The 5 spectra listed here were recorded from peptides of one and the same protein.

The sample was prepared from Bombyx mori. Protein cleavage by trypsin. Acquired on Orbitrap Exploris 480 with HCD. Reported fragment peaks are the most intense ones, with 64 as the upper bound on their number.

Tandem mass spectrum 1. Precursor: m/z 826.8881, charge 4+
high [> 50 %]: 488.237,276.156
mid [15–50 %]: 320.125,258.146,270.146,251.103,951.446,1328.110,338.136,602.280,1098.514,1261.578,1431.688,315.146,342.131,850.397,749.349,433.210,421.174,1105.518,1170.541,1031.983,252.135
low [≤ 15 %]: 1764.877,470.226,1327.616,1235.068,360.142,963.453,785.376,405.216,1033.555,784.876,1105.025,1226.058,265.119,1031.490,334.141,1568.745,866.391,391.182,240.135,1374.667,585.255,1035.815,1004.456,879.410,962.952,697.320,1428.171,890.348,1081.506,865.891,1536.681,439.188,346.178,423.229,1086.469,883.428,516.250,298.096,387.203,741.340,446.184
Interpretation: VTSYSIWQMFHC[Carbamidomethyl]PVHGLYFTTFNPDEK
Confidence: 99%
Alternatives: none found
Peak labels:
  276.156 y2
  391.182 y3
  488.237 y4
  602.280 y5
  749.349 y6
  850.397 y7
  951.446 y8
  1098.514 y9
  1261.578 y10
  1374.667 y11
  1431.688 y12
  1568.745 y13
  784.876 y13 2+
  1764.877 y15
  962.952 y16 2+
  1031.490 y17 2+
  1105.025 y18 2+
  1170.541 y19 2+
  1327.616 y21 2+
  785.376 b19 3+
  258.146 y2-H2O
  470.226 y4-H2O
  585.255 y5-NH3
  1226.058 y20-NH3 2+
  270.146 b3-H2O
  433.210 b4-H2O
  251.103 int(SY)
  298.096 int(HC[Carbamidomethyl])
  315.146 int(WQ)
  320.125 int(SYS-H2O)
  338.136 int(SYS)
  342.131 int(PDE)
  387.203 int(SIW)
  439.188 int(TSYS)
  446.184 int(WQM)
  963.453 y16 2+ isotope
  1031.983 y17 2+ isotope
  1105.518 y18 2+ isotope
  1328.110 y21 2+ isotope

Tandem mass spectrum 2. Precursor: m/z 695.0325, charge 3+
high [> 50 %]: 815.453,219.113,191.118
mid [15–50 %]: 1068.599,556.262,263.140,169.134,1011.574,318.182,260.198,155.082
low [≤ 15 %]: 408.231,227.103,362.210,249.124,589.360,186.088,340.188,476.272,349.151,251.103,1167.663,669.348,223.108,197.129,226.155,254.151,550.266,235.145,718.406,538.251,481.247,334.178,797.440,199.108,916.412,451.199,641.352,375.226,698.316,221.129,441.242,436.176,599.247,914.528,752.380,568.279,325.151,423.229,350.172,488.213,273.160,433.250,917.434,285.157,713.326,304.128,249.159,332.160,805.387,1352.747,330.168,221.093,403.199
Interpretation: AFVYSYGQVGPVPELTDIK
Confidence: 99%
Alternatives: none found
Peak labels:
  260.198 y2
  375.226 y3
  476.272 y4
  589.360 y5
  718.406 y6
  815.453 y7
  408.231 y7 2+
  914.528 y8
  1011.574 y9
  1068.599 y10
  1167.663 y11
  1352.747 y13
  219.113 b2
  318.182 b3
  481.247 b4
  568.279 b5
  797.440 y7-H2O
  550.266 b5-H2O
  713.326 b6-H2O
  191.118 a2
  155.082 int(GP)
  169.134 int(PV-CO)
  186.088 int(GQ)
  197.129 int(PV)
  199.108 int(PE-CO)
  221.093 int(YG)
  223.108 int(YS-CO)
  227.103 int(PE)
  235.145 int(VY-CO)
  251.103 int(YS)
  254.151 int(VGP)
  263.140 int(VY)
  285.157 int(GQV)
  330.168 int(LTD)
  332.160 int(VYS-H2O)
  340.188 int(PEL)
  349.151 int(YGQ)
  350.172 int(VYS)
  423.229 int(PVPE)
  556.262 int(PELTD)
  669.348 int(PELTDI)

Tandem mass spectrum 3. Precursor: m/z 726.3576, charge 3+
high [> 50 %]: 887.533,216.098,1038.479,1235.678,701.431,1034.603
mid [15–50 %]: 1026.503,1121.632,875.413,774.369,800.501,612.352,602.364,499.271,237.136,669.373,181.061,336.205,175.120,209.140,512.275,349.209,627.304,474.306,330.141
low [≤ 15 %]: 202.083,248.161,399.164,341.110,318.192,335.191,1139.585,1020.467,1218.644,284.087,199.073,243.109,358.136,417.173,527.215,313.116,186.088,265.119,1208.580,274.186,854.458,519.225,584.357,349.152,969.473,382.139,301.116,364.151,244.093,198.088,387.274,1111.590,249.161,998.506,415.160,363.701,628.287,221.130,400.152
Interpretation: HVVYLGGQDGIYTFDYTTK
Confidence: 99%
Alternatives: none found
Peak labels:
  248.161 y2
  349.209 y3
  512.275 y4
  627.304 y5
  774.369 y6
  875.413 y7
  1038.479 y8
  1208.580 y10
  237.136 b2
  336.205 b3
  499.271 b4
  612.352 b5
  669.373 b6
  335.191 b6 2+
  363.701 b7 2+
  854.458 b8
  969.473 b9
  1026.503 b10
  1139.585 b11
  1020.467 y8-H2O
  318.192 b3-H2O
  209.140 a2
  584.357 a5
  998.506 a10
  1111.590 a11
  243.109 int(GGQ)
  301.116 int(GQD)
  358.136 int(GGQD)
  364.151 int(TFD)
  527.215 int(YTFD)
Probably mixed in: SQNSFSVVQSIVR, 2+, precursor 725.89. Ions: y1 175.120, b2 216.098, y2 274.186, b3 330.141, y3 387.274, b4 417.173, y4 474.306, y5 602.364, y6 701.431, y7 800.501, y8 887.533, y9 1034.603, y10 1121.632, y11 1235.678

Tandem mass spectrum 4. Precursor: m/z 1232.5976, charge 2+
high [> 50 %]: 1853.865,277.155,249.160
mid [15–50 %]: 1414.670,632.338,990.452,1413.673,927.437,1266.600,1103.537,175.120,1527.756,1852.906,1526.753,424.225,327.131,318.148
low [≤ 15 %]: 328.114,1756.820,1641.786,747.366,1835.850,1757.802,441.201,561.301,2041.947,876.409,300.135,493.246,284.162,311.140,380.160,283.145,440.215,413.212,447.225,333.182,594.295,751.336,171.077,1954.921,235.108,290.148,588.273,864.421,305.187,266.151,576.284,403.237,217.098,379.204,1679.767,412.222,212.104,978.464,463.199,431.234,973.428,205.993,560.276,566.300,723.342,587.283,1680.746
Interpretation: LYFSTPNDIFYINEDAGTLDR
Confidence: 90%
Alternatives: none found
Peak labels:
  175.120 y1
  290.148 y2
  561.301 y5
  632.338 y6
  747.366 y7
  876.409 y8
  990.452 y9
  1103.537 y10
  1266.600 y11
  1413.673 y12
  1526.753 y13
  1641.786 y14
  277.155 b2
  424.225 b3
  973.428 y9-NH3
  1835.850 y16-NH3
  493.246 b4-H2O
  594.295 b5-H2O
  249.160 a2
  212.104 int(PN)
  217.098 int(FS-H2O)
  235.108 int(FS)
  283.145 int(YF-CO)
  311.140 int(YF)
  327.131 int(PND)
  440.215 int(PNDI)
  587.283 int(PNDIF)
  1414.670 y12 isotope
  1527.756 y13 isotope

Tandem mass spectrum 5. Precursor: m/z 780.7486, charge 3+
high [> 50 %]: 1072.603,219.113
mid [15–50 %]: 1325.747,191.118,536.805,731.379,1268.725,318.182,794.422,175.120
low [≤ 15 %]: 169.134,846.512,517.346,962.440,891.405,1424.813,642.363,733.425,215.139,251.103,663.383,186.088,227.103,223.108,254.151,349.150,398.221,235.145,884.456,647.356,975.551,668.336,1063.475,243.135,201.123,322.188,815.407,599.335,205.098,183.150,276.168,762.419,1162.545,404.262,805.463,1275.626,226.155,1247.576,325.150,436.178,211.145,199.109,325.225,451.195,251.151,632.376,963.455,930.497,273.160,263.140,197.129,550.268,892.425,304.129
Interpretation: AFVYSYGQVGPVPELTDIKTR
Confidence: 99%
Alternatives: none found
Peak labels:
  175.120 y1
  276.168 y2
  404.262 y3
  517.346 y4
  632.376 y5
  733.425 y6
  846.512 y7
  975.551 y8
  1072.603 y9
  536.805 y9 2+
  1268.725 y11
  1325.747 y12
  663.383 y12 2+
  1424.813 y13
  930.497 y17 2+
  219.113 b2
  318.182 b3
  550.268 b5-H2O
  191.118 a2
  169.134 int(PV-CO)
  186.088 int(GQ)
  197.129 int(PV)
  199.109 int(PE-CO)
  215.139 int(LT)
  223.108 int(YS-CO)
  227.103 int(PE)
  235.145 int(VY-CO)
  243.135 int(EL)
  251.103 int(YS)
  254.151 int(VGP)
  263.140 int(VY)
  349.150 int(YGQ)

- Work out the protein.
  Ommochrome-binding protein-like (A0A8R2QZG2).

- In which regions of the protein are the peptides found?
  HVVYLGGQDGIYTFDYTTK (107-125), VTSYSIWQMFHCPVHGLYFTTFNPDEK (132-158), AFVYSYGQVGPVPELTDIK (159-177), AFVYSYGQVGPVPELTDIKTR (159-179), LYFSTPNDIFYINEDAGTLDR (228-248).

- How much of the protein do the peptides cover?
  31%, that is 88 of 283 residues.